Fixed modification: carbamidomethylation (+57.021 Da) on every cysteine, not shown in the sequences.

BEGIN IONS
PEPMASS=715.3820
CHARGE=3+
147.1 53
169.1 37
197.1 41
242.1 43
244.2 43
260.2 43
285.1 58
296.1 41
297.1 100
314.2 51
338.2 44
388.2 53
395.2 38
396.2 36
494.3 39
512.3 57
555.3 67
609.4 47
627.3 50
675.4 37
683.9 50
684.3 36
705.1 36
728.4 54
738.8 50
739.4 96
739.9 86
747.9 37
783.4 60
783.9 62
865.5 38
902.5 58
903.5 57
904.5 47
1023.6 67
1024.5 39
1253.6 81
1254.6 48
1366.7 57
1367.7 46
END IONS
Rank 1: [Gln->pyro-Glu]-QILSGPAQLDDGTHNLLGALK, probability 99%
Modifications: cyclisation to pyroglutamate on the N-terminus; Elemental formula: C94H154N26O31; Monoisotopic mass: 2143.1273 Da; Precursor error: -1.5 ppm; Explained intensity: 49%; Bond coverage: 12 of 20; From protein: IMP dehydrogenase subunit (Tery_3306, Q10ZB2); Location: 157-177; Neutral mass: 2143.124 Da; Stretches of unproven order: Q1-L3, S4-G5, G12-T13, N15-L17, G18-A19
Fragment annotation:
147.1 y1
260.2 y2
388.2 y4
728.4 y7
865.5 y8
1023.6 y10
512.3 y10^2
1253.6 y12
627.3 y12^2
1366.7 y13
683.9 y13^2
747.9 y14^2
783.4 y15^2
555.3 y16^3
338.2 b3
242.1 y2-18
197.1 a2
1024.5 y10 iso1
1254.6 y12 iso1
1367.7 y13 iso1

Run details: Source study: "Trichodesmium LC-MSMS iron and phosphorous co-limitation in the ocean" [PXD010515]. The material is from Trichodesmium erythraeum IMS101. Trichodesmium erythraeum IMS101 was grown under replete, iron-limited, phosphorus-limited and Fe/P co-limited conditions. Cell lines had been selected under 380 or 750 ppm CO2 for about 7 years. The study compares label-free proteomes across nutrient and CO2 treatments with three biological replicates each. Sample details: strain: IMS101. Digested with trypsin. MS used: Orbitrap Fusion. Fragments were measured at unit resolution, so match them within 0.5 m/z.